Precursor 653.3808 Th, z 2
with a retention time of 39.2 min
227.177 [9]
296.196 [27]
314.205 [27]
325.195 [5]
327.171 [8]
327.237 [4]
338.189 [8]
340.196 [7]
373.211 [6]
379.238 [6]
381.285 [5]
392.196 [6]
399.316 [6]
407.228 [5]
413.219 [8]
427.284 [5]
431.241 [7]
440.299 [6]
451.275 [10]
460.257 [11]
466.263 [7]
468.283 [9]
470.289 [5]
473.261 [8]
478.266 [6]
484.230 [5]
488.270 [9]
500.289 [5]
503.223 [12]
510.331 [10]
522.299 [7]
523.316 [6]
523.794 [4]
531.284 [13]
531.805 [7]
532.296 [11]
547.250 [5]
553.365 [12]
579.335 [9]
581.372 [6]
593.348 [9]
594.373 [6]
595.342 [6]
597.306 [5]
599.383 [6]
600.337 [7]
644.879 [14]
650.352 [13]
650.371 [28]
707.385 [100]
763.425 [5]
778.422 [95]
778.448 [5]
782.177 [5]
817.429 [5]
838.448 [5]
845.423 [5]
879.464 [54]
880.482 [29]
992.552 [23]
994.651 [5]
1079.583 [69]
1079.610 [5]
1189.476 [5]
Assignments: y7 707.39, y8 778.42, y11 1079.58, y9 879.46, y6 650.37, b3-H2O 296.20, b3 314.21, y10 992.55, p-NH3^2+ 644.88, y11-H2O^2+ 531.28, b5-H2O 510.33, b2 227.18, y5 593.35, y10-NH3^2+ 488.27, y4 522.30, b6 599.38, b6-H2O 581.37, int. SLTA 373.21, b4 427.28
Best match: LLSLTAGGAYLAR, probability 0.99
Molecular formula: C59H100N16O17
Calculated mass: 1304.7452 Da
Precursor mass error: +1.4 ppm
Backbone bonds with an ion: 8 of 12
Protein: 3-methylmercaptopropionyl-CoA dehydrogenase (BruAb1_0435, Q57EV3)
Position in protein: 532-544
Taxon: Brucella abortus
Observed mass: 1304.747 Da
Residues whose order the peaks leave open: Y10-R13

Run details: The sample derives from Brucella abortus. Experimental condition: material: cell lysate; extract: Strep-tag affinity pull-down of MpcA (MagStrep XT beads). The digest was prepared with trypsin. MS used: timsTOF Pro.